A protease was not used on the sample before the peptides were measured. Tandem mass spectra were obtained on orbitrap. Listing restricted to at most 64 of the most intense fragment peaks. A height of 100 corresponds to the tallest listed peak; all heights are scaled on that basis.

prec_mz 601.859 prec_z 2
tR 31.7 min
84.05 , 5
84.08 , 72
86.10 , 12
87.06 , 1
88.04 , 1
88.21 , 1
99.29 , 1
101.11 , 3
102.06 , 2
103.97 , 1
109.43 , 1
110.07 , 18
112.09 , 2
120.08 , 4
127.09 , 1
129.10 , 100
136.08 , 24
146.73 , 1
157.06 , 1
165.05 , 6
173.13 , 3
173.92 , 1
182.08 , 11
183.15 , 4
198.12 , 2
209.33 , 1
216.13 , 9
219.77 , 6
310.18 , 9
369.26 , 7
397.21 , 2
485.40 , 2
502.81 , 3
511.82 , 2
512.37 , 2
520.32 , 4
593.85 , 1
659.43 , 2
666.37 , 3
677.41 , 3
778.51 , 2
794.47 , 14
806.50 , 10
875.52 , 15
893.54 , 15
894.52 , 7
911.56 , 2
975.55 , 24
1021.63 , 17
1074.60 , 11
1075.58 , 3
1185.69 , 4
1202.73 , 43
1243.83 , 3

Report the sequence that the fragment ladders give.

At charge 2+, a precursor m/z of 601.859 gives a neutral mass of 1201.703 Da.

y ladder, read from the C-terminal end, beginning with water plus a proton (19.018):
y1 182.08: +163.06 = Y
y2 310.18: +128.10 = K
y3 397.21: +87.03 = S
y(n) 975.55: +578.34 = residues left unassigned
y(n) 1074.60: +99.05 = V
End of the y ladder to MH+: 128.11 = K

b ladder as read from the N-terminus, with a proton (1.007) as the base:
b(n) 512.37: +511.36 = residues left unassigned
b(n) 659.43: +147.06 = F
b(n) 806.50: +147.07 = F
b(n) 893.54: +87.04 = S
b(n) 1021.63: +128.09 = K
Whole peptide (MH+, less water) minus the last b ion: 163.07 = Y

Joining the ladders at b 512.37 and y 975.55: 284.20 = a gap that could be K + R

So far the sequence reads KV[284.20 Da]FFSKY, with masses in place of the unread parts.

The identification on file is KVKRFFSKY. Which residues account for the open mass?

284.20: KR, 284.196 by calculation
Total: 1201.697 Da calculated, 1201.703 Da from the precursor.

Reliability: confident, 99%
Explained peaks: 182.08 = y(1), 310.18 = y(2), 397.21 = y(3), 975.55 = y(7), 1074.60 = y(8), 512.37 = b(4), 659.43 = b(5), 806.50 = b(6), 893.54 = b(7), 1021.63 = b(8), 875.52 = b(7)-18, 502.81 = b(8)-17(2+), 101.11 = a(1), 778.51 = a(6), 84.08 = Imm-K-17, 112.09 = Imm-R-17, 120.08 = Imm-F, 136.08 = Imm-Y